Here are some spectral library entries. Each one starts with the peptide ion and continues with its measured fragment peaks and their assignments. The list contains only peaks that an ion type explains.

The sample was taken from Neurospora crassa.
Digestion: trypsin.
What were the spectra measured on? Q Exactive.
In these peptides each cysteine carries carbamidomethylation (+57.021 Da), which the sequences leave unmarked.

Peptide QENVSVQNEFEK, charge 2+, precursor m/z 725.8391
	(101.07,100.0) = a_1
	(120.08,40.8) = imm F
	(129.10,48.4) = y_1-H2O
	(130.09,23.9) = y_1-NH3
	(147.11,60.7) = y_1
	(230.12,14.7) = a_2
	(240.10,29.7) = b_2-H2O
	(241.08,40.6) = b_2-NH3
	(258.11,21.4) = b_2
	(258.14,19.7) = y_2-H2O
	(354.14,20.7) = b_3-H2O
	(355.12,66.1) = b_3-NH3
	(372.15,24.8) = b_3
	(423.22,20.4) = y_3
	(794.36,14.7) = y_6
	(980.46,40.7) = y_8
Assignment confidence: very likely, 90%

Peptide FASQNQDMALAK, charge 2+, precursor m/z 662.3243
	(101.07,12.8) = imm Q
	(104.05,2.7) = imm M
	(120.08,100.0) = imm F
	(129.10,36.3) = y_1-H2O
	(130.09,14.7) = y_1-NH3
	(147.11,28.8) = y_1
	(159.08,2.6) = int. AS
	(191.12,53.2) = a_2
	(200.14,6.3) = y_2-H2O
	(216.10,19.1) = int. SQ
	(218.15,32.2) = y_2
	(219.11,29.1) = b_2
	(243.11,7.5) = int. QN
	(244.09,2.7) = int. QD
	(306.14,5.3) = b_3
	(318.11,5.3) = int. DMA
	(331.23,15.9) = y_3
	(358.14,6.6) = int. NQD
	(402.27,13.9) = y_4
	(500.74,2.5) = y_9-H2O++
	(533.31,11.3) = y_5
	(648.34,16.5) = y_6
	(759.37,2.5) = y_7-NH3
	(776.40,8.2) = y_7
	(890.44,18.0) = y_8
	(1001.47,5.2) = y_9-NH3
	(1105.54,8.0) = y_10
Assignment confidence: near certain, 99%

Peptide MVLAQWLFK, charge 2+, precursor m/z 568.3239
	(101.07,9.3) = imm Q
	(104.05,28.4) = imm M
	(120.08,31.7) = imm F
	(129.10,13.7) = y_1-H2O
	(130.09,5.3) = y_1-NH3
	(147.11,10.3) = y_1
	(157.13,5.2) = int. LA-CO
	(159.09,11.8) = imm W
	(185.13,5.5) = int. LA
	(185.16,5.5) = int. VL-CO
	(200.10,10.3) = int. AQ
	(203.12,100.0) = a_2
	(213.16,2.6) = int. VL
	(231.12,25.9) = b_2
	(233.16,4.4) = int. LF-CO
	(261.16,3.0) = int. LF
	(272.17,4.6) = int. WL-CO
	(287.15,2.4) = int. QW-CO
	(294.18,13.5) = y_2
	(300.17,7.0) = int. WL
	(313.19,16.0) = int. LAQ
	(315.14,5.4) = int. QW
	(344.20,3.3) = b_3
	(386.18,12.8) = int. AQW
	(407.27,9.3) = y_3
	(428.23,5.0) = int. QWL
	(499.27,12.4) = int. LAQW
	(593.35,10.2) = y_4
	(704.38,4.4) = y_5-NH3
	(721.40,5.2) = y_5
	(792.44,14.3) = y_6
	(905.52,18.2) = y_7
Assignment confidence: very likely, 90%

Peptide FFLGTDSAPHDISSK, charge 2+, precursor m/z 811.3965
	(110.07,6.9) = imm H
	(120.08,98.0) = imm F
	(129.10,16.1) = y_1-H2O
	(130.09,5.5) = y_1-NH3
	(147.11,7.7) = y_1
	(159.08,2.5) = int. GT
	(171.11,6.1) = int. LG
	(201.12,3.3) = int. IS
	(216.13,2.5) = y_2-H2O
	(233.16,7.8) = int. FL-CO
	(234.15,7.4) = y_2
	(235.12,7.9) = int. PH
	(253.09,2.9) = int. HD
	(254.15,5.1) = int. LGT-H2O
	(261.16,3.6) = int. FL
	(267.15,100.0) = a_2
	(272.16,3.5) = int. LGT
	(295.14,50.0) = b_2
	(318.18,3.1) = int. FLG
	(321.18,13.6) = y_3
	(350.14,17.6) = int. PHD
	(387.19,3.9) = int. LGTD
	(392.20,3.9) = y_7++
	(434.26,8.5) = y_4
	(463.23,9.9) = int. PHDI
	(549.29,11.2) = y_5
	(550.26,4.5) = int. PHDIS
	(598.78,3.7) = y_12-H2O++
	(607.78,2.8) = y_12++
	(637.29,3.5) = int. PHDISS
	(686.35,8.2) = y_6
	(765.39,7.9) = y_7-H2O
	(783.40,50.8) = y_7
	(854.43,7.8) = y_8
	(941.47,11.4) = y_9
	(1056.49,8.3) = y_10
	(1157.55,5.3) = y_11
	(1196.56,4.8) = y_12-H2O
	(1197.53,2.5) = y_12-NH3
	(1214.56,15.0) = y_12
Assignment confidence: near certain, 99%

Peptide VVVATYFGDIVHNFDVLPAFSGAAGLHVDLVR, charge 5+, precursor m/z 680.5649
	(110.07,55.9) = imm H
	(120.08,100.0) = imm F
	(136.08,28.2) = imm Y
	(141.10,51.9) = int. PA-CO
	(143.12,12.0) = int. VA-CO
	(169.10,72.9) = int. PA
	(171.11,17.1) = int. VA
	(171.15,96.5) = a_2
	(175.12,34.7) = y_1
	(185.16,39.5) = int. IV-CO
	(199.14,90.5) = b_2
	(213.16,21.7) = int. IV
	(216.10,11.4) = int. SGA
	(254.15,16.2) = int. VAT-H2O
	(270.18,10.7) = int. VVA
	(272.16,14.8) = int. VAT
	(298.21,33.9) = b_3
	(316.17,20.8) = int. PAF
	(369.72,25.3) = y_6++
	(371.23,11.0) = int. VVAT
	(387.27,35.8) = y_3
	(454.77,14.4) = y_8++
	(490.29,21.2) = y_9++
	(502.30,24.2) = y_4
	(503.94,28.3) = y_15+++
	(514.20,19.1) = int. HNFD
	(554.32,35.6) = y_11++
	(597.83,50.7) = y_12++
	(601.37,34.1) = y_5
	(615.35,12.8) = b_6-H2O
	(671.37,45.1) = y_13++
	(706.88,24.6) = y_14++
	(738.43,58.6) = y_6
	(755.41,43.1) = y_15++
	(851.51,13.9) = y_7
	(908.53,57.6) = y_8
	(979.57,34.4) = y_9
	(1050.61,12.5) = y_10
	(1107.63,25.0) = y_11
	(1194.66,25.5) = y_12
Assignment confidence: near certain, 99%